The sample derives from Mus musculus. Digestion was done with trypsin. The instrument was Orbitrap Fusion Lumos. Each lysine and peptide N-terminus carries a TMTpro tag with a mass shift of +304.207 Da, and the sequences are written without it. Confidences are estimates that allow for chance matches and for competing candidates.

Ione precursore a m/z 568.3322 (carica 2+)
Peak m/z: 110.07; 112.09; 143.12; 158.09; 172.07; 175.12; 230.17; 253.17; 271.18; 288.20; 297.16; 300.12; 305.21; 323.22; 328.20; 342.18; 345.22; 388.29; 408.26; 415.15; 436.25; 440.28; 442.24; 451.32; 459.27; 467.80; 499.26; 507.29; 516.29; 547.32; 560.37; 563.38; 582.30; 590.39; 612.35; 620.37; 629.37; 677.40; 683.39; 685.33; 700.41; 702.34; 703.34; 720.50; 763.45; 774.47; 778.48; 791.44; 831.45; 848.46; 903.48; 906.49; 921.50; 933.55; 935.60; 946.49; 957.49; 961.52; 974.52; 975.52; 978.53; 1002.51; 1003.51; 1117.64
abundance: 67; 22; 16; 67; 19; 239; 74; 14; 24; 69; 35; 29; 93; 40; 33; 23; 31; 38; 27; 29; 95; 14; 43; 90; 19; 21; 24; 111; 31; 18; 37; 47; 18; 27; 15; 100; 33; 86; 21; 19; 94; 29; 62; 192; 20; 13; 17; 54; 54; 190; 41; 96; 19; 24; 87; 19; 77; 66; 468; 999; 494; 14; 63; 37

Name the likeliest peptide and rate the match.
MALGNGLR, probability 0.99

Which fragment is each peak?
R-NH3 immonium	112.09
y1-NH3	158.09
y1	175.12
y2-NH3	271.18
y2	288.20
whole tag	305.21
y3-NH3	328.20
int. LGNG	342.18
y3	345.22
a1	408.26
b1	436.25
y4-NH3	442.24
y4	459.27
y5-NH3	499.26
b2	507.29
y5	516.29
y6-NH3	612.35
b3	620.37
y6	629.37
b4	677.40
y7-NH3	683.39
y7	700.41
a5	763.45
b5	791.44
b6	848.46